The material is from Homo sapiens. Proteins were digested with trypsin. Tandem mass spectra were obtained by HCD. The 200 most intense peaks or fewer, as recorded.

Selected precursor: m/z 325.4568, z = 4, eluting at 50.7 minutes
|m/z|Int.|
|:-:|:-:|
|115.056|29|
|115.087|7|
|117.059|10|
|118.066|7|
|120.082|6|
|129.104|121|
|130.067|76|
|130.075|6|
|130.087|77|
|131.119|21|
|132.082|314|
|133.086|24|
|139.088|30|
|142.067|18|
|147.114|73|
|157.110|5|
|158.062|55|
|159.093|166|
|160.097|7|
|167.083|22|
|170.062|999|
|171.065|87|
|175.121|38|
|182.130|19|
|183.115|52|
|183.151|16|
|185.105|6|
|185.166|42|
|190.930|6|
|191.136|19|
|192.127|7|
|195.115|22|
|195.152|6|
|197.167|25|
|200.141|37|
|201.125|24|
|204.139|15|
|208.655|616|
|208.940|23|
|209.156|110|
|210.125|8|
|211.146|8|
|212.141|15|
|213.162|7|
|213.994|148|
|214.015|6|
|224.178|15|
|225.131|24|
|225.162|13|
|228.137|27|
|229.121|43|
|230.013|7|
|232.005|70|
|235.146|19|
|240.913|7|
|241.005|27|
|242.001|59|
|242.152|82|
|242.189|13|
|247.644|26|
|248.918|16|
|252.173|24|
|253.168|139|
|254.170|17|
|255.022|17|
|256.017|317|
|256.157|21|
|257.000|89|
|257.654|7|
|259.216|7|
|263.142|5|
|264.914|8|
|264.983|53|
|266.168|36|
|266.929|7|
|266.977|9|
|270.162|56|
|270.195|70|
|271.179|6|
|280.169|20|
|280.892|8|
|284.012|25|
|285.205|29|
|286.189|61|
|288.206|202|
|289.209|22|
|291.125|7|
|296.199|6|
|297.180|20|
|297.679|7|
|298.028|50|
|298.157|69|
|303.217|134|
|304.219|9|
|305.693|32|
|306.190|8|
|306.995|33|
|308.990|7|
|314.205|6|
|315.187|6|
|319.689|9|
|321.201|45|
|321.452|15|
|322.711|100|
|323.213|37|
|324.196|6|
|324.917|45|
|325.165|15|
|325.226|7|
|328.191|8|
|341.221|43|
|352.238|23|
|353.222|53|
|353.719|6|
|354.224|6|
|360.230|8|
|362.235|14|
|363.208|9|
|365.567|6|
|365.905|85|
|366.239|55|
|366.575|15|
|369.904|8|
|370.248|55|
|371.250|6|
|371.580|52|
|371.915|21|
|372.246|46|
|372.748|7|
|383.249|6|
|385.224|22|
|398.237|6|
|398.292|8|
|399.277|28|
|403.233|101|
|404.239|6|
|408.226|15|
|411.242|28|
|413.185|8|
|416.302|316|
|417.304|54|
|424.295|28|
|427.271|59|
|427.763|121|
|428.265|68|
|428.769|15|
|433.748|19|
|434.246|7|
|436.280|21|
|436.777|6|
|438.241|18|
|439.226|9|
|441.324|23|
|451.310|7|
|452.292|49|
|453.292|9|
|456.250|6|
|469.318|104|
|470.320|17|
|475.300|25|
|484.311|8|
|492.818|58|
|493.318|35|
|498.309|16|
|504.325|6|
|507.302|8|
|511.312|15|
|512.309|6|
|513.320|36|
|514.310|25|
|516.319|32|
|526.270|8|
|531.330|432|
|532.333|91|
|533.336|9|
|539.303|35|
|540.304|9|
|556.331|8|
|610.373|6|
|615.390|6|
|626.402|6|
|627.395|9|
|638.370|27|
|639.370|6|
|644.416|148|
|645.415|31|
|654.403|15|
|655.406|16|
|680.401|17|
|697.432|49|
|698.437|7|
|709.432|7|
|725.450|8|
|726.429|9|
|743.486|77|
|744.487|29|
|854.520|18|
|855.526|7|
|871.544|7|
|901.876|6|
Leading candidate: WKLQVLDLRK (99%)
Modified residues: none
Precursor error: +8.5 ppm
Bonds covered: 9 of 9
Protein match: Melanoma antigen preferentially expressed in tumors (PRAME, P78395)
Taxon: Homo sapiens
Residues the ladder does not order: none
Peak assignments:
- y1, 147.11
- y2, 303.22
- y3, 416.30
- y3^2, 208.66
- y4, 531.33
- y4^2, 266.17
- y5, 644.42
- y5^2, 322.71
- y6, 743.49
- y6^2, 372.25
- y7, 871.54
- y7^2, 436.28
- y8^2, 492.82
- y9^3, 371.58
- b2, 315.19
- b4, 556.33
- y1-18, 129.10
- y1-17, 130.09
- y2-18, 285.21
- y2-17, 286.19
- y3-18, 398.29
- y3-17, 399.28
- y3-17^2, 200.14
- y4-18, 513.32
- y4-17^2, 257.65
- y5-18, 626.40
- y7-17, 854.52
- y7-18^2, 427.27
- y7-17^2, 427.76
- b2-17, 298.16
- b3-17, 411.24
- b4-17, 539.30
- b5-17, 638.37
- b5-17^2, 319.69
- b7-17^2, 433.75
- parent-17^4, 321.20
- int(VLD), 328.19
- int(LQV), 341.22
- int(KLQ), 370.25
- int(DLR), 385.22
- int(QVLD), 456.25
- int(KLQV), 469.32
- int(LDLR), 498.31
- imm. W, 159.09
- imm. W M+1, 160.10
- y3^2 M+1, 209.16
- y2 M+1, 304.22
- parent-17^4 M+1, 321.45
- y5^2 M+1, 323.21
- int(KLQ) M+1, 371.25
- y9^3 M+1, 371.92
- y6^2 M+1, 372.75
- y3 M+1, 417.30
- y7-17^2 M+1, 428.27
- y7-17^2 M+2, 428.77
- b7-17^2 M+1, 434.25
- int(KLQV) M+1, 470.32
- y8^2 M+1, 493.32
- y4 M+1, 532.33
- y4 M+2, 533.34
- b4-17 M+1, 540.30
- b5-17 M+1, 639.37
- y5 M+1, 645.42
- y6 M+1, 744.49
- y7-17 M+1, 855.53